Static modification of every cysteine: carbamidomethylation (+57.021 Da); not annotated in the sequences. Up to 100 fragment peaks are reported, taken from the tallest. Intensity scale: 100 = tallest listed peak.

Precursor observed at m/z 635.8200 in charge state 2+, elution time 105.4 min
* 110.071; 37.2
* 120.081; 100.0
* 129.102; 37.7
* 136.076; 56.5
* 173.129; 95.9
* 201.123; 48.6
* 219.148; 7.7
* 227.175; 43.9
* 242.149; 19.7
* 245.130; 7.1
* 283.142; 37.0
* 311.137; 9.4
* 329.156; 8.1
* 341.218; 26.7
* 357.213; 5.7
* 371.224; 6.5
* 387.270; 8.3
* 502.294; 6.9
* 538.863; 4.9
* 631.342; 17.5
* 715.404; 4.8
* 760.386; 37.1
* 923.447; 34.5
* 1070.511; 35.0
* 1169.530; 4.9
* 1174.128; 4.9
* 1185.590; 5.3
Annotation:
ion	m/z
y3 +VLR	387.27
y4 +D	502.29
y5 +E	631.34
y6 +E	760.39
y7 +Y	923.45
y8 +F	1070.51
b2 +SI	201.12
a2	173.13
int. FY-CO	283.14
int. FY	311.14
imm F	120.08
imm Y	136.08
Peptide: SIFYEEDVLR
Match probability: 99%
Monoisotopic mass: 1269.6241 Da; Error: +1.0 ppm; Share of listed intensity explained: 68%; Protein match: Small ribosomal subunit protein mS23 (mrps-23, P34748); Taxon: Caenorhabditis elegans; Precursor neutral mass: 1269.625 Da; Order taken from the database: S1-I2, V8-R10

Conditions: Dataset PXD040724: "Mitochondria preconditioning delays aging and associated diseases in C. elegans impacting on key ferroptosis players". This one is from Caenorhabditis elegans. Experimental condition: material: whole worms; extract: tryptic digest of worm lysate. Cleaved with trypsin. Instrument | Q Exactive.